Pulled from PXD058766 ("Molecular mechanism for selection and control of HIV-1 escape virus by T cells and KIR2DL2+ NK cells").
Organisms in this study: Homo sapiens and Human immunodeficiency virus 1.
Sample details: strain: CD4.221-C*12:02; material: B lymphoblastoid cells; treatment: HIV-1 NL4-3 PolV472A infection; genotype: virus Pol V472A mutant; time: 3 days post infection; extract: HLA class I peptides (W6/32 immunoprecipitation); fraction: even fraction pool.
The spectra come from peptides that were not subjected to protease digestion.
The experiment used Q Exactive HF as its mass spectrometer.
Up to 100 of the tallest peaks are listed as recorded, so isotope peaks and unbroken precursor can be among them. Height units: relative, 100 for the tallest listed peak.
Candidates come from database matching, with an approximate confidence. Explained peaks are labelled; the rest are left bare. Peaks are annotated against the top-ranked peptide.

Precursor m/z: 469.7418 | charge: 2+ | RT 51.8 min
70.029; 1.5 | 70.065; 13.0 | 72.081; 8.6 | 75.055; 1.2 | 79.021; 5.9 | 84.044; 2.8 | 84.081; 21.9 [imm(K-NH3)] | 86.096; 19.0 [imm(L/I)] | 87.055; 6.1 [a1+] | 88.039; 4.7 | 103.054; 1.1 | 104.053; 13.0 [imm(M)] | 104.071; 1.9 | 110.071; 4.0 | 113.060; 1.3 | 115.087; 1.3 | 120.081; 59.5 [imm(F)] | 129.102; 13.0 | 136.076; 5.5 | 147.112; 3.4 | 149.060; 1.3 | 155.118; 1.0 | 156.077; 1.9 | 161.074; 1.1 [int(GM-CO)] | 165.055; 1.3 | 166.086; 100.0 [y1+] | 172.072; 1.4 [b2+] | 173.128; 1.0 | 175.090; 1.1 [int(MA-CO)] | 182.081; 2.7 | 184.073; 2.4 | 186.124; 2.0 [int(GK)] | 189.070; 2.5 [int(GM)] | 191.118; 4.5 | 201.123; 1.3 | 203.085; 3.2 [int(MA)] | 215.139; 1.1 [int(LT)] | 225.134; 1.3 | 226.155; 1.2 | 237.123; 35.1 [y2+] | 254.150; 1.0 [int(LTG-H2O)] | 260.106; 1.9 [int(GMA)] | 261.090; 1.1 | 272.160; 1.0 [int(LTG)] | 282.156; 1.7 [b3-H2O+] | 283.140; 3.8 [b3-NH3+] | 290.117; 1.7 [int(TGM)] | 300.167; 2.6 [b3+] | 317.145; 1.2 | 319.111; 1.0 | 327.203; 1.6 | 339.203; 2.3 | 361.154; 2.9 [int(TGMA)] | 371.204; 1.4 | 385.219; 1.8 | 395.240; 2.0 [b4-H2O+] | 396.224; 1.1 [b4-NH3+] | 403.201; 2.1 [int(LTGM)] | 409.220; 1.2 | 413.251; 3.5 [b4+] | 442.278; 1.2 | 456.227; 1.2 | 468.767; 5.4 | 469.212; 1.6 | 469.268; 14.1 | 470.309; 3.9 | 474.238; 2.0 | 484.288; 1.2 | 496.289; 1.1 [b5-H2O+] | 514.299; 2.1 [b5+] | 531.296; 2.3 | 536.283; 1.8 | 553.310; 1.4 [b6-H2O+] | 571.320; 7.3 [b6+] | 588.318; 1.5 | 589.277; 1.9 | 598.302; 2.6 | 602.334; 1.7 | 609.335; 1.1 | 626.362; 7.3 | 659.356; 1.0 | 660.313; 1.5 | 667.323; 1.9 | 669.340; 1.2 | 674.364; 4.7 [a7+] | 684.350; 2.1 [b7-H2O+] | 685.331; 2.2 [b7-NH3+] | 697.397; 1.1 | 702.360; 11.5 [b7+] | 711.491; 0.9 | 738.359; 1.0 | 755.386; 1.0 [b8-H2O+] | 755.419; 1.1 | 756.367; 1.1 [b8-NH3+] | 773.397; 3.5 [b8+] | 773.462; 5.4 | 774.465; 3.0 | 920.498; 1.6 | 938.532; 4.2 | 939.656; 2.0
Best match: NGKLTGMAF
Certainty: high, 99%
PTMs: none | Formula: C41H67N11O12S | Monoisotopic mass: 937.4691 Da | Intensity explained: 65% | Cleavages seen: 7 of 8 | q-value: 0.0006 | From protein: Glyceraldehyde-3-phosphate dehydrogenase (GAPDH, P04406) | Position in protein: 225-233 | Precursor neutral mass: 937.469 Da | Order not shown by the fragments: N1-G2